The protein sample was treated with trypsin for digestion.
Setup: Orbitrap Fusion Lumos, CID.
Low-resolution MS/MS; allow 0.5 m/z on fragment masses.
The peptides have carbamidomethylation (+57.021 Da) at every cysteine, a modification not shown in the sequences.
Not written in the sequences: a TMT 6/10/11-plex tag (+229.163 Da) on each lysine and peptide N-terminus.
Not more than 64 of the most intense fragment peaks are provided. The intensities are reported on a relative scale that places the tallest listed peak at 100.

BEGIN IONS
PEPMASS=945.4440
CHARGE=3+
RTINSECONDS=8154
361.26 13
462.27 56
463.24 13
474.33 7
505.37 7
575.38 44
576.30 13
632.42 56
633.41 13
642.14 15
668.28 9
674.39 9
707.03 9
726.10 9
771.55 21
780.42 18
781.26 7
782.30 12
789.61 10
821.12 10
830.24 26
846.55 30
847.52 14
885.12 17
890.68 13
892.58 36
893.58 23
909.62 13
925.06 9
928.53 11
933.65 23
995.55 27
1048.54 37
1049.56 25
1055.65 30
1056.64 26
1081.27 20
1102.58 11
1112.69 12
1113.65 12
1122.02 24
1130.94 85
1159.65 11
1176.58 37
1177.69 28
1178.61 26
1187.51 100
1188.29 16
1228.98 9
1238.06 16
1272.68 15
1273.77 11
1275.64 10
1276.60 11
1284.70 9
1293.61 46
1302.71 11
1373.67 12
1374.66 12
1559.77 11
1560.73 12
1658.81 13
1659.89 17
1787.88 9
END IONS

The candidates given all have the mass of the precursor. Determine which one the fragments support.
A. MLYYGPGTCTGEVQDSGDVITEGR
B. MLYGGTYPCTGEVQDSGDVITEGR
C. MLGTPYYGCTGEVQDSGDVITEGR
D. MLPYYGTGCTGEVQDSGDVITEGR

C
In terms of matched b and y ions, the counts are 18 for A, 18 for B, 22 for C and 20 for D.

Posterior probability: 0.99
Matched peaks: 462.27 is y4, 575.38 is y5, 674.39 is y6, 789.61 is y7, 846.55 is y8, 933.65 is y9, 1048.54 is y10, 1176.58 is y11, 1275.64 is y12, 782.30 is y15++, 890.68 is y17++, 474.33 is b2, 632.42 is b4, 892.58 is b6, 1055.65 is b7, 1112.69 is b8, 1272.68 is b9, 1373.67 is b10, 1559.77 is b12, 780.42 is b12++, 1658.81 is b13, 830.24 is b13++, 1081.27 is b18++, 1130.94 is b19++, 1187.51 is b20++, 1159.65 is y11-NH3, 821.12 is b13-H2O++, 885.12 is b14-H2O++, 361.26 is y3 or b1, 771.55 is b12-H2O++ or y7-H2O, 1238.06 is y23++ or b21++, 463.24 is y4 iso1, 576.30 is y5 iso1, 633.41 is b4 iso1, 847.52 is y8 iso1, 893.58 is b6 iso1, 1049.56 is y10 iso1, 1177.69 is y11 iso1, 1273.77 is b9 iso1, 1374.66 is b10 iso1, 1560.73 is b12 iso1